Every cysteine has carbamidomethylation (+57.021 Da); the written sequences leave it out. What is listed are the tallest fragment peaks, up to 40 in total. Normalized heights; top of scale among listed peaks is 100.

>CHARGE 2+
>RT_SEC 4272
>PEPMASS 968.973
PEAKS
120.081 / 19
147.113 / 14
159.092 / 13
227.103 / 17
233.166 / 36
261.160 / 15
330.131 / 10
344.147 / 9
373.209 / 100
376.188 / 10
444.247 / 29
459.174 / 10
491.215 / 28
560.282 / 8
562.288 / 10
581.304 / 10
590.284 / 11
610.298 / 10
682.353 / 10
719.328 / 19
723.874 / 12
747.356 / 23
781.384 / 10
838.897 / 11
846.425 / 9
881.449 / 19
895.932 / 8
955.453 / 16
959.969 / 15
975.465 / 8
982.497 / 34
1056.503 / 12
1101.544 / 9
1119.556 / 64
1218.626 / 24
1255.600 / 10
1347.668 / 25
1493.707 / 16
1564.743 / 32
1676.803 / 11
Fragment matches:
- 147.11: y1+
- 373.21: y3+
- 444.25: y4+
- 581.30: y5+
- 682.35: y6+
- 881.45: y8+
- 982.50: y9+
- 1119.56: y10+
- 560.28: y10++
- 1218.63: y11+
- 1347.67: y12+
- 723.87: y13++
- 781.38: y14++
- 1676.80: y15+
- 838.90: y15++
- 261.16: b2+
- 376.19: b3+
- 491.22: b4+
- 590.28: b5+
- 719.33: b6+
- 955.45: b8+
- 1056.50: b9+
- 1255.60: b11+
- 1493.71: b13+
- 747.36: b13++
- 1564.74: b14+
- 1101.54: y10-H2O+
- 233.17: a2+
- 562.29: a5+
- 959.97: precursor-H2O++
- 227.10: internal PE
- 330.13: internal DDV
- 344.15: internal IDD
- 459.17: internal DDVE
- 120.08: imm F
Assignment: FIDDVEVHTAQTHAPEK (almost certain, 99%)
Modifications: none
Elemental formula: C85H129N23O29
Monoisotopic mass: 1935.9327 Da
Share of listed intensity explained: 93%
Backbone bonds with an ion: 13 of 16
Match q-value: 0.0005
Measured neutral mass: 1935.931 Da
Order taken from the database: F1-I2, A10-Q11, P15-E16

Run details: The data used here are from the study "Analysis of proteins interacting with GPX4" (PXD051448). organism=Homo sapiens. Sample details: strain: A375; material: cell lysate; genotype: empty vector; extract: anti-Flag immunoprecipitation. Enzymatic digestion was performed using trypsin. Instrument: LTQ Orbitrap, HCD.